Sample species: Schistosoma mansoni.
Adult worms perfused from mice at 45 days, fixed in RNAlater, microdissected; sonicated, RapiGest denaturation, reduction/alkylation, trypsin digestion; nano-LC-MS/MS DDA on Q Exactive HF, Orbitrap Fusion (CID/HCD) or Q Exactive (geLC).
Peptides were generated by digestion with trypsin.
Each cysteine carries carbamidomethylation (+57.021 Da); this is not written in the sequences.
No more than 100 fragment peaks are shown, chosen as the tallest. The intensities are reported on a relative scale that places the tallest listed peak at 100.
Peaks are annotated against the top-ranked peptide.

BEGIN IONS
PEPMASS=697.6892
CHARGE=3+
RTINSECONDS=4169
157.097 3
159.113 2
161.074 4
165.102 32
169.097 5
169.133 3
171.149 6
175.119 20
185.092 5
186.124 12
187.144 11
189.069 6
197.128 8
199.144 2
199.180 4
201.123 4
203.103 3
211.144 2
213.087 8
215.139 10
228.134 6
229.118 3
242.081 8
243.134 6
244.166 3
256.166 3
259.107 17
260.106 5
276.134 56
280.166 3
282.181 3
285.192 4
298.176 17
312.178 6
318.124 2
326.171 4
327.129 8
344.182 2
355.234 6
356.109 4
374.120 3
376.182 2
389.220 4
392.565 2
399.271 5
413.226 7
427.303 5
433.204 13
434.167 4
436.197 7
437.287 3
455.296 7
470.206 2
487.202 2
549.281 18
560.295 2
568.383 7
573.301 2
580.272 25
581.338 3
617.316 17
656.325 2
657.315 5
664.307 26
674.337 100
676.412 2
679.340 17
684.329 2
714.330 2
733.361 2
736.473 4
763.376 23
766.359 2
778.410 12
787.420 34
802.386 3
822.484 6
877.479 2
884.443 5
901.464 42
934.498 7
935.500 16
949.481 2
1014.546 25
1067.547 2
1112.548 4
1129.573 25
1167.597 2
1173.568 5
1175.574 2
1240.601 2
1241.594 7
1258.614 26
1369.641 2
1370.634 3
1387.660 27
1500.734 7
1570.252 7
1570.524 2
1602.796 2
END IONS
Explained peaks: y1 +R (175.119) | y2 +H (312.178) | y3 +T (413.226) | y4 +F (560.295) | y5 +G (617.316) | y6 +G (674.337) | y7 +I (787.420) | y8 +N (901.464) | y9 +L (1014.546) | y10 +D (1129.573) | y11 +E (1258.614) | y12 +E (1387.660) | y13 +L (1500.734) | b2 +FQ (276.134) | b3 +I (389.220) | y6-H2O (656.325) | y6-NH3 (657.315) | y8-NH3 (884.443) | y10-NH3 (1112.548) | y11-H2O (1240.601) | y11-NH3 (1241.594) | y12-H2O (1369.641) | y12-NH3 (1370.634) | b2-NH3 (259.107) | b5-H2O (573.301) | b10-NH3 (1173.568) | int. TT-H2O (185.092) | int. IT-CO (187.144) | int. IT-H2O (197.128) | int. DL-CO (201.123) | int. TT (203.103) | int. IT (215.139) | int. LN (228.134) | int. DL (229.118) | int. LE (243.134) | int. TLE-H2O (326.171) | int. TLE (344.182) | int. EED-H2O (356.109) | int. EED (374.120) | int. LEED (487.202)
Possible peptides: {"FQITTLEEDLNIGGFTHR": "confident"}
Theoretical neutral mass: 2090.0433 Da | Mass error: +1.2 ppm | Residues the ladder does not order: F1-Q2